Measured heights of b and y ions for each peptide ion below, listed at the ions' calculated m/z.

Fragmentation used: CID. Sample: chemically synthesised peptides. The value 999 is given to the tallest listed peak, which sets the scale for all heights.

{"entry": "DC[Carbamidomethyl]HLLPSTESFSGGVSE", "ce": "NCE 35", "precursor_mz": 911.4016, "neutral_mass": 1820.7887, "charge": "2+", "peaks": [[391.182,10,"y4"],[413.124,70,"b3"],[448.204,50,"y5"],[526.208,230,"b4"],[527.237,50,"b9++"],[535.236,130,"y6"],[639.292,839,"b5"],[644.287,10,"b11++"],[682.304,70,"y7"],[687.803,50,"b12++"],[716.314,40,"b13++"],[736.345,80,"b6"],[744.825,220,"b14++"],[769.336,140,"y8"],[773.873,50,"y15++"],[794.359,509,"b15++"],[823.377,140,"b7"],[837.875,679,"b16++"],[853.888,170,"y16++"],[898.379,50,"y9"],[924.424,40,"b8"],[999.427,60,"y10"],[1053.467,220,"b9"],[1086.459,50,"y11"],[1140.499,80,"b10"],[1183.511,999,"y12"],[1287.567,210,"b11"],[1296.595,50,"y13"],[1374.599,100,"b12"],[1431.621,50,"b13"],[1488.642,50,"b14"],[1546.738,20,"y15"],[1587.711,120,"b15"]]}

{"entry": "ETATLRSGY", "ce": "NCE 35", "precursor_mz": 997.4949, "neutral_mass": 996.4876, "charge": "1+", "peaks": [[403.182,10,"b4"],[482.236,40,"y4"],[516.266,20,"b5"],[595.320,60,"y5"],[672.367,270,"b6"],[696.367,50,"y6"],[759.400,70,"b7"],[767.405,70,"y7"],[816.421,180,"b8"],[868.452,999,"y8"]]}

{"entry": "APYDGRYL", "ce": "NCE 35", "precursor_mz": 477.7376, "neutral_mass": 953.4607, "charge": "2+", "peaks": [[169.097,50,"b2"],[295.165,20,"y2"],[332.160,50,"b3"],[393.693,200,"y6++"],[412.190,30,"b7++"],[442.219,999,"y7++"],[447.187,90,"b4"],[508.288,130,"y4"],[623.315,210,"y5"],[786.378,300,"y6"],[883.431,20,"y7"]]}

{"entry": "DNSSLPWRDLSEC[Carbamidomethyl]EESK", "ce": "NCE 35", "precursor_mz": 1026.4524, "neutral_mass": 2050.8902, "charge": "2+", "peaks": [[363.187,20,"y3"],[492.230,20,"y4"],[636.304,10,"b11++"],[652.261,130,"y5"],[719.817,20,"y11++"],[768.343,190,"y12++"],[781.303,50,"y6"],[824.885,80,"y13++"],[868.335,140,"y7"],[909.884,10,"b15++"],[911.917,110,"y15++"],[953.400,60,"b16++"],[956.458,70,"b8"],[968.939,999,"y16++"],[981.419,270,"y8"],[1071.485,180,"b9"],[1096.446,50,"y9"],[1184.569,110,"b10"],[1252.547,30,"y10"],[1271.601,60,"b11"],[1400.644,190,"b12"],[1438.627,20,"y11"],[1535.679,210,"y12"],[1560.675,40,"b13"],[1689.717,80,"b14"],[1818.760,140,"b15"],[1905.792,30,"b16"]]}

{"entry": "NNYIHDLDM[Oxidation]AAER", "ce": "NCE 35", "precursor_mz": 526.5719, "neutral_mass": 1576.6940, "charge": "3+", "peaks": [[175.119,80,"y1"],[229.093,120,"b2"],[297.139,90,"y5++"],[304.162,70,"y2"],[354.653,70,"y6++"],[375.199,240,"y3"],[379.167,40,"b6++"],[392.156,130,"b3"],[411.195,40,"y7++"],[446.236,250,"y4"],[468.708,60,"y8++"],[493.222,220,"b8++"],[505.241,350,"b4"],[537.238,120,"y9++"],[566.740,110,"b9++"],[593.271,519,"y5"],[602.259,100,"b10++"],[637.777,50,"b11++"],[642.299,30,"b5"],[675.311,999,"y11++"],[702.298,40,"b12++"],[708.298,90,"y6"],[732.333,160,"y12++"],[757.326,50,"b6"],[821.382,10,"y7"],[870.410,20,"b7"],[936.409,20,"y8"],[985.437,40,"b8"]]}

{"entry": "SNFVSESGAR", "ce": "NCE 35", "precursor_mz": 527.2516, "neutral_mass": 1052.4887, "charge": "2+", "peaks": [[175.119,30,"y1"],[202.082,200,"b2"],[246.156,20,"y2"],[303.178,90,"y3"],[349.151,430,"b3"],[390.210,140,"y4"],[426.714,110,"y8++"],[448.219,390,"b4"],[483.736,50,"y9++"],[519.252,559,"y5"],[535.251,20,"b5"],[606.284,999,"y6"],[664.294,50,"b6"],[705.353,539,"y7"],[751.326,50,"b7"],[852.421,370,"y8"],[879.384,40,"b9"]]}

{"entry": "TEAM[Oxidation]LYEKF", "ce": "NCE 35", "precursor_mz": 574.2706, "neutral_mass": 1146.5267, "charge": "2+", "peaks": [[166.086,50,"y1"],[231.098,340,"b2"],[294.181,330,"y2"],[302.135,90,"b3"],[423.224,210,"y3"],[449.170,150,"b4"],[459.225,80,"y7++"],[491.731,150,"b8++"],[523.747,20,"y8++"],[562.254,200,"b5"],[586.287,260,"y4"],[699.371,230,"y5"],[725.317,250,"b6"],[846.407,190,"y6"],[854.360,589,"b7"],[917.444,999,"y7"],[982.455,300,"b8"],[1046.486,20,"y8"]]}

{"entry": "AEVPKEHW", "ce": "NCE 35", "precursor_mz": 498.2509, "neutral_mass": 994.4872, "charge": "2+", "peaks": [[201.087,390,"b2"],[205.097,70,"y1"],[300.155,120,"b3"],[342.156,30,"y2"],[348.677,110,"y5++"],[396.206,80,"b7++"],[398.211,599,"y6++"],[462.732,50,"y7++"],[471.199,30,"y3"],[599.294,20,"y4"],[654.346,20,"b6"],[696.346,999,"y5"],[791.405,190,"b7"],[795.415,130,"y6"]]}

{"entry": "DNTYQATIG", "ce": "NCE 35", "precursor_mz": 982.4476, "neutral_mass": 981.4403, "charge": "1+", "peaks": [[622.247,33,"b5"],[693.284,98,"b6"],[794.332,147,"b7"],[907.416,999,"b8"]]}

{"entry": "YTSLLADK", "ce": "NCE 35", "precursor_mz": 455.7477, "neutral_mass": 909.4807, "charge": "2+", "peaks": [[262.140,30,"y2"],[265.118,380,"b2"],[333.177,70,"y3"],[446.261,460,"y4"],[559.345,50,"y5"],[578.318,20,"b5"],[646.377,999,"y6"],[649.356,20,"b6"],[747.425,110,"y7"],[764.383,20,"b7"]]}